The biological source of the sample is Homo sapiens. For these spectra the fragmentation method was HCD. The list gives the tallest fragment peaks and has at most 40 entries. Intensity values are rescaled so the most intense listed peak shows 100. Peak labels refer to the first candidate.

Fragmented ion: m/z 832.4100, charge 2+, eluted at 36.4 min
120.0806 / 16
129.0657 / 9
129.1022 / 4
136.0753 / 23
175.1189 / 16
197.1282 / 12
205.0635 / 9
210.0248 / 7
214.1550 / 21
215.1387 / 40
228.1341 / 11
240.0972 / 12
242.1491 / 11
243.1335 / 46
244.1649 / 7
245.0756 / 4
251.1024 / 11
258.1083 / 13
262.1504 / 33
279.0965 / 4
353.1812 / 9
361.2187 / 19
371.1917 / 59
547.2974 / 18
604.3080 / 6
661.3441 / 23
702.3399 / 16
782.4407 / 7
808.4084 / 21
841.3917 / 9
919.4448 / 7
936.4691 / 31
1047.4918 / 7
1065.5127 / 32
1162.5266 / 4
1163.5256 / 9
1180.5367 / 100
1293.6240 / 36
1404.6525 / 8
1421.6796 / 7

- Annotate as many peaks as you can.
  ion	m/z
y1 +R	175.1189
y2 +S	262.1504
y3 +V	361.2187
y4 +W	547.2974
y5 +N	661.3441
y6 +F	808.4084
y7 +Q	936.4691
y8 +E	1065.5127
y9 +N[Deamidated]	1180.5367
y10 +L	1293.6240
y11 +Q	1421.6796
b2 +LE	243.1335
b3 +Q	371.1917
y7-NH3	919.4448
y8-H2O	1047.4918
y9-H2O	1162.5266
y11-NH3	1404.6525
y11-H2O²⁺	702.3399
b3-H2O	353.1812
a2	215.1387
int QL-CO	214.1550
int EQ-H2O	240.0972
int QL	242.1491
int N[Deamidated]E	245.0756
int EQ	258.1083
immonium F	120.0806

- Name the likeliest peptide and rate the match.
  LEQLN[Deamidated]EQFNWVSR [secure]

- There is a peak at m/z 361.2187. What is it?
  What appears at m/z 361.2187 is y3, namely the last 3 residues (VSR), charge 1+.

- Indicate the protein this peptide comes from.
  Clusterin (CLU, P10909), residues 359 to 371.